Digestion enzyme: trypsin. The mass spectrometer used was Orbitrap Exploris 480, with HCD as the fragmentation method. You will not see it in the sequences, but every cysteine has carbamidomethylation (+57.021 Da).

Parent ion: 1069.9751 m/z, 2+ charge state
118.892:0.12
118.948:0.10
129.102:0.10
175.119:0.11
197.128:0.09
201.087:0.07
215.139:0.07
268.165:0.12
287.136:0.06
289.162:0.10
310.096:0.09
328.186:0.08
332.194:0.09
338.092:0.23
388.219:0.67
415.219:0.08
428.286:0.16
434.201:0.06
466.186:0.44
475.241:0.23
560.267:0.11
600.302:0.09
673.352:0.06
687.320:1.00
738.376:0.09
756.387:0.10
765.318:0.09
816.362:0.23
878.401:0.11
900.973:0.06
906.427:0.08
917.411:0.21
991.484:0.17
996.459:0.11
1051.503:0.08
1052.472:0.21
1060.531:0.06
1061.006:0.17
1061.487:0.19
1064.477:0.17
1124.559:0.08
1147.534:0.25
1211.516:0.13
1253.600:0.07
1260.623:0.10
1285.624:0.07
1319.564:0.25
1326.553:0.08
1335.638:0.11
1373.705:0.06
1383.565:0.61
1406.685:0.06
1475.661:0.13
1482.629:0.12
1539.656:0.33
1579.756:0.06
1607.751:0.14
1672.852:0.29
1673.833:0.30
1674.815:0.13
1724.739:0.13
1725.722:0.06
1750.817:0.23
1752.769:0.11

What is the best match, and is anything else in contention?
ITAEGQGVGDM(+15.99)FTEPDWNR
Confidence: 99%

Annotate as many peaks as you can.
y1: 175.12
y2: 289.16
y3: 475.24
y5: 687.32
y6: 816.36
y7: 917.41
y8: 1064.48
y9: 1211.52
y10: 1326.55
y11: 1383.57
y12: 1482.63
y13: 1539.66
y15: 1724.74
b2: 215.14
b4: 415.22
b6: 600.30
b8: 756.39
y11-CH4SO: 1319.56
y13-CH4SO: 1475.66
b2-H2O: 197.13
b3-H2O: 268.17
b8-H2O: 738.38
Probably co-isolated: VLDVCDALEKGDYETVGQK, 2+, precursor 1070.02. Ions: b3 328.19, y3 332.19, y9 996.46, y10 1124.56, y11 1253.60